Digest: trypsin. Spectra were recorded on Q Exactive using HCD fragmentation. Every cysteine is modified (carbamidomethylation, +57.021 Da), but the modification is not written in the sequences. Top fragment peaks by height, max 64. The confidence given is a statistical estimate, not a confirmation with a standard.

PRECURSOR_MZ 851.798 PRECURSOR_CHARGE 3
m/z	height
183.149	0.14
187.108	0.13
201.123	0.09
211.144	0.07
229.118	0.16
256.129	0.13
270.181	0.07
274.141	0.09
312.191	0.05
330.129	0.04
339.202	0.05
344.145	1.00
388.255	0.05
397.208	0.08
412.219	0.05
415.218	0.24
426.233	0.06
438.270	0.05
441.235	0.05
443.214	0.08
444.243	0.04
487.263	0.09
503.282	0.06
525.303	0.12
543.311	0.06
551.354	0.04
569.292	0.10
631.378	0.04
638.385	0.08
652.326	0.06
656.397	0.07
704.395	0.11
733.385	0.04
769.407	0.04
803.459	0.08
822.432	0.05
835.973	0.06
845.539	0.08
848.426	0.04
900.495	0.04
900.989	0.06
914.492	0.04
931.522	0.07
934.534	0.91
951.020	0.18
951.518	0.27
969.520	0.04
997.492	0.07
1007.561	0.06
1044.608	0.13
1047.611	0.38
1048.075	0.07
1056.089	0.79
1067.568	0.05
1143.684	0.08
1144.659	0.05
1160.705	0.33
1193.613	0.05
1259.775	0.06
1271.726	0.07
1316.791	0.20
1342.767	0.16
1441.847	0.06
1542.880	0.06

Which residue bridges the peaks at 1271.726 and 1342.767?
gap=71.041; residue=alanine (A); residue mass=71.037

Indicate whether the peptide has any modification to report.
None to report.

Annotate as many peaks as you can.
344.15 -> b_3, 1056.09 -> y_19²⁺, 951.52 -> y_17²⁺+i, 415.22 -> a_4, 951.02 -> y_17²⁺, 229.12 -> b_2, 1342.77 -> y_12, 183.15 -> int PI-CO, 1044.61 -> y_9, 569.29 -> int PITEQ, 201.12 -> a_2, 1143.68 -> y_10, 443.21 -> b_4, 803.46 -> y_7, 211.14 -> int PI, 1271.73 -> y_11, 931.52 -> y_8, 1441.85 -> y_13, 1542.88 -> y_14, 1007.56 -> y_18²⁺, 900.99 -> y_16²⁺+i, 503.28 -> y_4, 835.97 -> y_15²⁺, 312.19 -> int PIT, 1193.61 -> b_11-H2O, 441.24 -> int PITE, 388.26 -> y_3, 330.13 -> int DDV, 900.50 -> y_16²⁺, 631.38 -> y_5, 914.49 -> y_8-NH3

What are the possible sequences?
IDDVPITEQTVAQVLQTAKDQLK 0.99

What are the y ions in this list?
y3, y4, y5, y7, y8, y9, y10, y11, y12, y13, y14, y15, y16, y17, y18 and y19.

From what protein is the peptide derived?
Coatomer subunit zeta (NEMVEDRAFT_v1g242166, A7S1D0), residues 156 to 178.